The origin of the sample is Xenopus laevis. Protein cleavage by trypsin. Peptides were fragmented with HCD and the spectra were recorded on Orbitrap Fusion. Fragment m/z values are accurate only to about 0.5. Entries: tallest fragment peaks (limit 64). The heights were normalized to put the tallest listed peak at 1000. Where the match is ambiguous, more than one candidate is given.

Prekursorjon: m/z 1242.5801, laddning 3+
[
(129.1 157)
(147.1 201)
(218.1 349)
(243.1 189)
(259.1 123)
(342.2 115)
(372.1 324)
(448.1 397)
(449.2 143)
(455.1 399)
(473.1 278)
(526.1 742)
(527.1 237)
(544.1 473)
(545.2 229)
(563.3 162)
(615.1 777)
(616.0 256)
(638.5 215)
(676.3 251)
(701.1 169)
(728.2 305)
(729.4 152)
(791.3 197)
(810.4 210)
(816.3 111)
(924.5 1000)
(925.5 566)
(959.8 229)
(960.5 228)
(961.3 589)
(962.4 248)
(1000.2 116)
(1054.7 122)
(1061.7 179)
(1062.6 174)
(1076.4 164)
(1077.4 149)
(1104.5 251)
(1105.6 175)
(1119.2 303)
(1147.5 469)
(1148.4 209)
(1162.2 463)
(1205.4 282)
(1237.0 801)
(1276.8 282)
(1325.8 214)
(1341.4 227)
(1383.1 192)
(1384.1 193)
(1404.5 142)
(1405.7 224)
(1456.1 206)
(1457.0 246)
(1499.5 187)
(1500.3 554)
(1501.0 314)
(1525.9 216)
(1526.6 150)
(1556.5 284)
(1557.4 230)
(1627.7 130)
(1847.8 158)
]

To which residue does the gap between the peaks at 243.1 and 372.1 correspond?
Here the gap is 129.0, a match for glutamate (E) with its residue mass of 129.0.

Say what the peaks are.
* 147.1 = y1
* 218.1 = y2
* 243.1 = b2
* 372.1 = b3
* 448.1 = y4
* 449.2 = y4 iso1
* 455.1 = b4-H2O
* 473.1 = b4
* 526.1 = b5-H2O
* 527.1 = b5-H2O iso1
* 544.1 = b5
* 563.3 = y5
* 615.1 = b6
* 616.0 = b6 iso1
* 638.5 = y12(2+)
* 676.3 = y6
* 728.2 = b7
* 729.4 = b7 iso1
* 791.3 = y7
* 810.4 = b15(2+)
* 924.5 = y18(2+)
* 959.8 = y19(2+)
* 961.3 = y9
* 962.4 = y9 iso1
* 1000.2 = y29(3+)
* 1061.7 = y31(3+)
* 1076.4 = y10
* 1104.5 = y22(2+)
* 1119.2 = y33(3+)
* 1147.5 = y11
* 1148.4 = y11 iso1
* 1162.2 = y23(2+)
* 1276.8 = y25(2+)
* 1325.8 = b26(2+)
* 1341.4 = y26(2+)
* 1383.1 = b27(2+)
* 1404.5 = y13
* 1405.7 = y27(2+)
* 1456.1 = y28(2+)
* 1499.5 = y29(2+)
* 1525.9 = b30(2+)
* 1556.5 = y30(2+)
* 1627.7 = y32(2+)
* 1847.8 = y18

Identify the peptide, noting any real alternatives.
[Acetyl]-AEETAALSTEKTEDTSTAPSTSAEKADGIDIDTEAK, probability 99%

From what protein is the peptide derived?
Histone-binding protein N1/N2 (P06180), residues 2 to 37; number of other genes with the same peptide: 3.

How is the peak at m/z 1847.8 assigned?
The signal at m/z 1847.8 is annotated y18: the last 18 residues (PSTSAEKADGIDIDTEAK), charge 1+.

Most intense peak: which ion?
m/z: 924.5 | Ion: y18(2+) | Description: the last 18 residues (PSTSAEKADGIDIDTEAK), charge 2+